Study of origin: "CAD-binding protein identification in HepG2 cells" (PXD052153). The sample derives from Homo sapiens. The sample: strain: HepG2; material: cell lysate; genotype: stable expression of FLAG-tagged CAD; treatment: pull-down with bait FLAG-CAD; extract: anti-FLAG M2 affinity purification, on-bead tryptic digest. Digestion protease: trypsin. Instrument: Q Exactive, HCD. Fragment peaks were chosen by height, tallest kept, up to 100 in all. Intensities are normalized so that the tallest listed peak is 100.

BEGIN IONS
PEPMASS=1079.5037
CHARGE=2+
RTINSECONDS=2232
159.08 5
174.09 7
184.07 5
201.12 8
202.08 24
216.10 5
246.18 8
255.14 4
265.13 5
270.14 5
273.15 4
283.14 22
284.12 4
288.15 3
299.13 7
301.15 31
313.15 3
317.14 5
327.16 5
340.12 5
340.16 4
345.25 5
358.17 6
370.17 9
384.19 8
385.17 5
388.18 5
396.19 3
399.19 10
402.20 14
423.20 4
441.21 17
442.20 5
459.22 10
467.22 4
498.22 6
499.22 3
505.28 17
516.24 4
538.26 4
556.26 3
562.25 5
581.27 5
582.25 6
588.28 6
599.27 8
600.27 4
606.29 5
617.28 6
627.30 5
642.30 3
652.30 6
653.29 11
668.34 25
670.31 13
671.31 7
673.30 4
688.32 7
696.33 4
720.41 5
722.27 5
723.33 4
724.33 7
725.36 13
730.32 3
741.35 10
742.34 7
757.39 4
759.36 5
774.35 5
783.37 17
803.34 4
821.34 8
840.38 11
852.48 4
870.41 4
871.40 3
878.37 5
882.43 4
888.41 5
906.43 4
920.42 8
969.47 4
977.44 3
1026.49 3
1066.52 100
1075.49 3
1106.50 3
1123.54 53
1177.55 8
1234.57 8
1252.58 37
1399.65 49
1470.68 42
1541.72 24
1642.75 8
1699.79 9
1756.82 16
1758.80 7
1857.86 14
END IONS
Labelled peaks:
159.08 int. TG
174.09 a2
184.07 b2-H2O
201.12 int. VT
202.08 b2
216.10 int. TGG
246.18 y2
270.14 int. SVT-H2O
273.15 a3
283.14 b3-H2O
284.12 b3-NH3
288.15 int. SVT
301.15 b3
317.14 int. TGGT
345.25 y3
384.19 b4-H2O
385.17 b4-NH3
399.19 int. PSVD
402.20 b4
441.21 b5-H2O
459.22 b5
498.22 b6-H2O
505.28 y4
516.24 b6
599.27 b7-H2O
617.28 b7
668.34 y5
670.31 b8-H2O
688.32 b8
741.35 b9-H2O
742.34 b9-NH3
759.36 b9
783.37 y6
882.43 y7
888.41 b10-H2O
906.43 b10
920.42 y17-H2O(2+)
969.47 y8
1066.52 y9
1234.57 y10-H2O
1252.58 y10
1399.65 y11
1470.68 y12
1541.72 y13
1642.75 y14
1699.79 y15
1756.82 y16
1857.86 y17
Leading candidate: NSVTGGTAAFE[Carbamidomethyl]PSVDYC[Carbamidomethyl]VVK
ID confidence: 0.70
Other candidates: none found
Observed mass: 2156.993 Da